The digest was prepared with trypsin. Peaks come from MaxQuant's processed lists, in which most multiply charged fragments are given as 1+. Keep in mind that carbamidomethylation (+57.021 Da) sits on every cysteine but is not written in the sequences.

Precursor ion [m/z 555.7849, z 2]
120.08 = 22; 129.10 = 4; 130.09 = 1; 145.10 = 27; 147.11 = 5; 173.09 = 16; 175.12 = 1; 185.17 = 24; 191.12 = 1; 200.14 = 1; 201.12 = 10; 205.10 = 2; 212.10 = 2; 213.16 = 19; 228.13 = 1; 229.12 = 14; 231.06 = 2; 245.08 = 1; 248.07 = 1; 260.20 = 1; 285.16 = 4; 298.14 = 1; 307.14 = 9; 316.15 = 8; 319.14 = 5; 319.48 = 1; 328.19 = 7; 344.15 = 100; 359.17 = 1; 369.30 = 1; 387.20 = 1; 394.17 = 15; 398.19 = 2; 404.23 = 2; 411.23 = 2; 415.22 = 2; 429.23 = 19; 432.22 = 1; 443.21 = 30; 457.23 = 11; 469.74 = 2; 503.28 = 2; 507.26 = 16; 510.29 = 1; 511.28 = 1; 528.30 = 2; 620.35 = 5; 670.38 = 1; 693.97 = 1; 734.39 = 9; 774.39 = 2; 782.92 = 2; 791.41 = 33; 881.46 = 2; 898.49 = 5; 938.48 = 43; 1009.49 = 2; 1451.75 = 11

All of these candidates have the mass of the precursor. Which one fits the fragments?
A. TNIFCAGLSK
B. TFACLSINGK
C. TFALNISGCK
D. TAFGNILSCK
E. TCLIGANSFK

Chosen: D (TAFGNILSCK).

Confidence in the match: 99%
Interpreted peaks: 938.48: y8, 791.41: y7, 145.10: a2, 120.08: F immonium, 173.09: b2, 507.26: y4, 394.17: y3, 201.12: int(LS), 734.39: y6, 307.14: y2, 147.11: y1, 620.35: y5, 319.14: int(FGN), 129.10: y1-H2O, 285.16: int(GNI), 469.74: y8^2, 774.39: y7-NH3, 205.10: int(FG), 359.17: b4-H2O, 387.20: y7-H2O^2, 130.09: y1-NH3, 432.22: int(FGNI), 228.13: int(NI), 200.14: int(NI-CO)